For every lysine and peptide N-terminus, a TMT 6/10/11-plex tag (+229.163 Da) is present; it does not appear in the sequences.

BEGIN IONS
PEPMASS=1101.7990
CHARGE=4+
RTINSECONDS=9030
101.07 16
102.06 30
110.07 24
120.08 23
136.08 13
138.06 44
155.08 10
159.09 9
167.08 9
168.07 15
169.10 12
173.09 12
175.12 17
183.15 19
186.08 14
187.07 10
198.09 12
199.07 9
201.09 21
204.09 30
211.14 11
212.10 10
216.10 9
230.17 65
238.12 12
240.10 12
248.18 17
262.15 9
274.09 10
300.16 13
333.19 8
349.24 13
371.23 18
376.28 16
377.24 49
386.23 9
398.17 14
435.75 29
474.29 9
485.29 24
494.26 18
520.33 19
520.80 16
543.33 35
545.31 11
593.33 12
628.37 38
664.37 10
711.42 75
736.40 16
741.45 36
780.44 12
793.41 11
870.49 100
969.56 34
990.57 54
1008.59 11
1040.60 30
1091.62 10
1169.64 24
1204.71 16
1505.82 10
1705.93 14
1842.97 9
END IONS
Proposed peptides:
1) FPPGLEVAEQSSGELGPGNEPAAHSLWDLTPLS[+79.9663]PAPLASR, probability 95%
Monoisotopic mass: 4403.1678 Da | Matched intensity: 71% | Bonds covered: 13 of 39 | From protein: Microtubule-associated protein 1A (Map1a, Q9QYR6) | Protein positions: 2249-2288 | Protein's organism: Mus musculus | Observed mass: 4403.167 Da | Order not shown by the fragments: P3-G4, Q10-S33, P34-A35, P36-L37
Assignments:
ion	m/z
y1	175.12
y2	262.15
y3	333.19
y5	543.33
y7	711.42
b1	377.24
b2	474.29
b4	628.37
b5	741.45
b6	870.49
b7	969.56
b8	1040.60
b9	1169.64
y8-H3PO4	780.44
y10-H3PO4	990.57
y11-H3PO4	1091.62
y12-H3PO4	1204.71
y14-H3PO4	1505.82
y16-H3PO4	1705.93
a1	349.24
internal PG	155.08
internal PA	169.10
internal AE-CO	173.09
internal PL-CO	183.15
internal GE	187.07
internal QS-H2O	198.09
internal AE	201.09
internal PL	211.14
internal GPG	212.10
internal QS	216.10
internal GLE	300.16
internal PGNE	398.17
internal PPGLE	494.26
internal PPGLEV	593.33
Q immonium	101.07
E immonium	102.06
H immonium	110.07
F immonium	120.08
W immonium	159.09
cleaved tag	230.17

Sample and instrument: Biological source: Mus musculus. Urea lysis, trypsin digestion, TMT 6/10-plex labelling, pTyr IP plus IMAC, pSer/pThr motif IP, high-pH fractionation, Fe-NTA; nanoLC-MS/MS on Q Exactive Plus/HF-X Orbitrap, HCD. Sample conditions: method: TMT labelled, phosphopeptide enrichment, LC-MS/MS. Peptides were generated by digestion with trypsin. MS/MS fragmentation: HCD.